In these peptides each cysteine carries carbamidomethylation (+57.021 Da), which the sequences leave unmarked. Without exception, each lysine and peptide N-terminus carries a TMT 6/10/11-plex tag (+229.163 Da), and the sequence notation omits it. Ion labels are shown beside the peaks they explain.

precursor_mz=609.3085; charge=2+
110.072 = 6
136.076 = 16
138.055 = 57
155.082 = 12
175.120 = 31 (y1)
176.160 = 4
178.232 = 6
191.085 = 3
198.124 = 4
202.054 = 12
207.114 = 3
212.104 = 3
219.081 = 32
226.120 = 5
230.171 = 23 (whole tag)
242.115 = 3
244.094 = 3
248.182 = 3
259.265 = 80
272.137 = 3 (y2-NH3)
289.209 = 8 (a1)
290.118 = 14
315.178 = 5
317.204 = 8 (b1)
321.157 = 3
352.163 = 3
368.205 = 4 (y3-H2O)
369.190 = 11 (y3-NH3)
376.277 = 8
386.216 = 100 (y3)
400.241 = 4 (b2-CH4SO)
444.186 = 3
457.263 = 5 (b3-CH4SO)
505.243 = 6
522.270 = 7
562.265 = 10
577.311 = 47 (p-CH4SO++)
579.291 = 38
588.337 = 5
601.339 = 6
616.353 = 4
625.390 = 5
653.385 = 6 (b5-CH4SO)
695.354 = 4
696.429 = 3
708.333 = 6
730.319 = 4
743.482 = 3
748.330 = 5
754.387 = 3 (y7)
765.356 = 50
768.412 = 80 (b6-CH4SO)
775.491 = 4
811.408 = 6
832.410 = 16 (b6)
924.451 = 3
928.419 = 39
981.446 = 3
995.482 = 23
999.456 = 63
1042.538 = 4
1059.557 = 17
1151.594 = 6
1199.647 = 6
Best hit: SM(+15.99)GPVDPNR (0.98)
Modifications: oxidation on M2
Error: -4.0 ppm
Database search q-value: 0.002
Protein: Large ribosomal subunit protein uL3 (rplC, P42920)
Protein positions: 145-153
Taxon: Bacillus subtilis
Peptide ends: one end was not made by the enzyme
Order not shown by the fragments: G3-D6, P7-N8

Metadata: Source species: Bacillus subtilis PY79. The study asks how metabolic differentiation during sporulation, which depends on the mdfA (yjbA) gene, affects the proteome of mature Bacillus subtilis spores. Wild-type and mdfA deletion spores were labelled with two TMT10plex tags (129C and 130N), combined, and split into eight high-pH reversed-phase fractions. Sample conditions: strain: PY79; material: mature spores; extract: high pH reversed-phase peptide fraction; fraction: 1. The protease used was trypsin. These spectra were measured on Orbitrap Fusion.